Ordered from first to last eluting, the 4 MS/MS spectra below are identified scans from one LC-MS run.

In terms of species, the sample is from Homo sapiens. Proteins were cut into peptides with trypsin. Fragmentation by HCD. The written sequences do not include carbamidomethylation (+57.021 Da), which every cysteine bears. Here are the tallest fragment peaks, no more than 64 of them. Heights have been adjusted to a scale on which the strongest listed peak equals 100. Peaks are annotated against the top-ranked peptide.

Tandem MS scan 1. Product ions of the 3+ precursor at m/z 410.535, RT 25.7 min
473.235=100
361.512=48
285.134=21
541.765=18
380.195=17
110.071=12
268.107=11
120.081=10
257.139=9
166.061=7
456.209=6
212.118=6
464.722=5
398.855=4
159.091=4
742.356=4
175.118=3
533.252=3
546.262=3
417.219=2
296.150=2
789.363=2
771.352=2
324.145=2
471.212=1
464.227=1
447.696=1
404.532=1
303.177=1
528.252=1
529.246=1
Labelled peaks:
- y1, 175.118
- y2, 303.177
- y3, 417.219
- y4, 546.262
- y6^2, 380.195
- y7^2, 473.235
- y8^2, 541.765
- y8^3, 361.512
- b2, 285.134
- b3, 471.212
- y4-H2O, 528.252
- y6-NH3, 742.356
- y7-H2O^2, 464.227
- y7-NH3^2, 464.722
- y8-NH3^2, 533.252
- a2, 257.139
- precursor-H2O^3, 404.532
- internal HW-CO, 296.150
- internal HW, 324.145
- imm H, 110.071
- imm F, 120.081
- imm W, 159.091
Candidate peptides: {"FHWGRENQR": 0.99}
Chemical formula: C54H76N20O14
Matched intensity: 87%
Residues whose order the peaks leave open: G4-R5

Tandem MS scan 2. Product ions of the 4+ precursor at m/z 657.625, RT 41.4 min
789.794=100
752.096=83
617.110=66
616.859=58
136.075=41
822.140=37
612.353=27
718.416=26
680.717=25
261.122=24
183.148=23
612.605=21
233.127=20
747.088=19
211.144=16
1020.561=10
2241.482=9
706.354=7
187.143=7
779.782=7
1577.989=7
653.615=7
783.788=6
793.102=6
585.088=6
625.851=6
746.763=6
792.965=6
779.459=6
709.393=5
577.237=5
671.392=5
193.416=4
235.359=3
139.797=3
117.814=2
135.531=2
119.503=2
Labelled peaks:
- y10^2, 671.392
- y16^2, 1020.561
- y16^3, 680.717
- y17^3, 718.416
- y18^3, 752.096
- y19^3, 789.794
- y20^3, 822.140
- y20^4, 616.859
- b2, 261.122
- a2, 233.127
- internal PL-CO, 183.148
- internal PL, 211.144
- imm Y, 136.075
- y20^4 M+1, 617.110
Candidate peptides: {"YPLTISQLQIEEFRRLRTHVK": 0.90}
Chemical formula: C119H195N35O32
Matched intensity: 75%
Residues whose order the peaks leave open: S6-E11, E12-K21

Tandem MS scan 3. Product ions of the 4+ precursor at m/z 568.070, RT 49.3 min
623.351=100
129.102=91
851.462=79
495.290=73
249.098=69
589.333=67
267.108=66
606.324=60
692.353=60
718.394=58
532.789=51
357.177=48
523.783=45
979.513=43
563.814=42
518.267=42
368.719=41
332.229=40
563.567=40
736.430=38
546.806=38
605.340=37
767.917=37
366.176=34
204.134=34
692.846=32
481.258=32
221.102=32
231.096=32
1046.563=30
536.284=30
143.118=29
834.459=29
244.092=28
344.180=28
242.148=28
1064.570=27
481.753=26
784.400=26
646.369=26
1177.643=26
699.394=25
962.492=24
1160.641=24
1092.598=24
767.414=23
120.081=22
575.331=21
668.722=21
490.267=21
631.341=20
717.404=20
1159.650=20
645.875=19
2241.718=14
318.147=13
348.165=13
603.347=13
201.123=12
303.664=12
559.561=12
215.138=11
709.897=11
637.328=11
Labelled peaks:
- y2, 204.134
- y3, 332.229
- y4, 495.290
- y5, 623.351
- y6, 736.430
- y6^2, 368.719
- y7, 851.462
- y8, 979.513
- y8^2, 490.267
- y9, 1092.598
- y9^2, 546.806
- y10^2, 603.347
- y12^2, 718.394
- y13^2, 767.917
- b2, 267.108
- b3, 366.176
- b5, 536.284
- b10, 1064.570
- b10^2, 532.789
- b11, 1177.643
- b11^2, 589.333
- b12^2, 645.875
- b13^2, 709.897
- b14^2, 767.414
- y1-H2O, 129.102
- y5-NH3, 606.324
- y5-NH3^2, 303.664
- y8-NH3, 962.492
- y8-H2O^2, 481.258
- y8-NH3^2, 481.753
- b2-H2O, 249.098
- b3-H2O, 348.165
- b5-H2O, 518.267
- b6-H2O, 646.369
- b7-H2O, 717.404
- b10-H2O, 1046.563
- b10-H2O^2, 523.783
- b11-H2O, 1159.650
- b11-NH3, 1160.641
- precursor-H2O^4, 563.567
- precursor-NH3^4, 563.814
- internal VT, 201.123
- internal TE, 231.096
- internal LQ, 242.148
- internal QD, 244.092
- internal TEI, 344.180
- internal LQD, 357.177
Candidate peptides: {"EHVGLKAVTEILQDIQYKGK": 0.99}
Chemical formula: C102H169N27O31
Matched intensity: 81%
Residues whose order the peaks leave open: E1-H2, G4-L5, K6-A7, T9-E10, G19-K20

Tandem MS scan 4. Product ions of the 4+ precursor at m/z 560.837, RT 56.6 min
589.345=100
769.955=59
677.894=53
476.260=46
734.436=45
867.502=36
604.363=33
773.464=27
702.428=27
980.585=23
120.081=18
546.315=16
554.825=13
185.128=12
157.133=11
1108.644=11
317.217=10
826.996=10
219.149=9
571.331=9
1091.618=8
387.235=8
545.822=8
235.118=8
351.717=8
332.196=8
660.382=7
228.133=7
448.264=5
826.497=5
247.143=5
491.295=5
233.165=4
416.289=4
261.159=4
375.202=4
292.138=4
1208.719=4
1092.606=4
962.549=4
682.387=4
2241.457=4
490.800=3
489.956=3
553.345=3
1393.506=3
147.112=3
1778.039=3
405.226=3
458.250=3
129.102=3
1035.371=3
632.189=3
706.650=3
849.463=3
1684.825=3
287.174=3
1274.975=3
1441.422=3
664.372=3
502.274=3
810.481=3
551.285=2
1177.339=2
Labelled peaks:
- y1, 147.112
- y3, 317.217
- y4, 416.289
- y5, 553.345
- y6, 682.387
- y6^3, 228.133
- y7, 810.481
- y8, 867.502
- y9, 980.585
- y9^2, 490.800
- y10, 1108.644
- y10^2, 554.825
- y11^2, 604.363
- y12^2, 677.894
- y13^2, 734.436
- y13^3, 489.956
- y14^2, 769.955
- y15^2, 826.497
- b2, 235.118
- b3, 292.138
- b4, 405.226
- b5, 476.260
- b6, 589.345
- b7, 702.428
- b7^2, 351.717
- b8, 773.464
- b8^2, 387.235
- b18^2, 962.549
- y1-H2O, 129.102
- y6-H2O, 664.372
- y10-NH3, 1091.618
- y10-H2O^2, 545.822
- y10-NH3^2, 546.315
- b5-H2O, 458.250
- b6-H2O, 571.331
- a5, 448.264
- internal IA-CO, 157.133
- internal IA, 185.128
- internal FV-CO, 219.149
- internal LF-CO, 233.165
- internal FV, 247.143
- internal LF, 261.159
- internal ALF, 332.196
- internal FVQ, 375.202
- imm F, 120.081
Candidate peptides: {"PHGIAIIALFVQIGKEHVGLK": 0.99}
Chemical formula: C106H174N28O25
Matched intensity: 91%
Residues whose order the peaks leave open: P1-H2, G19-L20